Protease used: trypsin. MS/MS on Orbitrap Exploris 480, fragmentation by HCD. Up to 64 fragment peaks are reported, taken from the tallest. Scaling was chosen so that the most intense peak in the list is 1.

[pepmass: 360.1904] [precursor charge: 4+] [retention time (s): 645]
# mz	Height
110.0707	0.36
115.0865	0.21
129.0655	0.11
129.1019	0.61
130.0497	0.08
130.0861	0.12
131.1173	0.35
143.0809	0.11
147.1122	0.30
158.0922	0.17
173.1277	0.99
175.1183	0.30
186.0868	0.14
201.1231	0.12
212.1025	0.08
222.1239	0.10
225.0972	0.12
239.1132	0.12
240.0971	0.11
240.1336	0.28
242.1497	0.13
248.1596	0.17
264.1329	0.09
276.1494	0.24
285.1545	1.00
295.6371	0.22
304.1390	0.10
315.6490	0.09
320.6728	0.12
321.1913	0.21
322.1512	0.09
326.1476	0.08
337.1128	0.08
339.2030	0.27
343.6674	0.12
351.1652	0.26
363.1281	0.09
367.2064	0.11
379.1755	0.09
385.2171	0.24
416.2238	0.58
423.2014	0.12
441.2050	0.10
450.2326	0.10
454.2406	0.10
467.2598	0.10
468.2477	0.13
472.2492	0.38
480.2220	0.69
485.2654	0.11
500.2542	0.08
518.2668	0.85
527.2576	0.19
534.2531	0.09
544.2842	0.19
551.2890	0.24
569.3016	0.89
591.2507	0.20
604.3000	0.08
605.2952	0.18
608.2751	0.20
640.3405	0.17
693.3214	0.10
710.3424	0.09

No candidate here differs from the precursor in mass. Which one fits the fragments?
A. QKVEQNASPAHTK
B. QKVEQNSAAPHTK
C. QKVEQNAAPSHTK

Pick C, QKVEQNAAPSHTK.

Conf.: 0.99
Identified fragments: 110.07 = imm H; 115.09 = internal AA-CO; 129.10 = y1-H2O+; 130.09 = y1-NH3+; 143.08 = internal AA; 147.11 = y1+; 158.09 = internal NA-CO; 186.09 = internal NA; 225.10 = internal SH; 239.11 = internal HT; 240.13 = b2-NH3+; 248.16 = y2+; 276.15 = y5-H2O++; 285.15 = y5++; 304.14 = internal PSH-H2O; 320.67 = y6++; 322.15 = internal PSH; 339.20 = b3-NH3+; 367.21 = y3-H2O+; 385.22 = y3+; 454.24 = y4-H2O+; 467.26 = b4-H2O+; 468.25 = b4-NH3+; 472.25 = y4+; 485.27 = b4+; 518.27 = b10-H2O++; 551.29 = y5-H2O+; 569.30 = y5+; 640.34 = y6+; 710.34 = b6-NH3+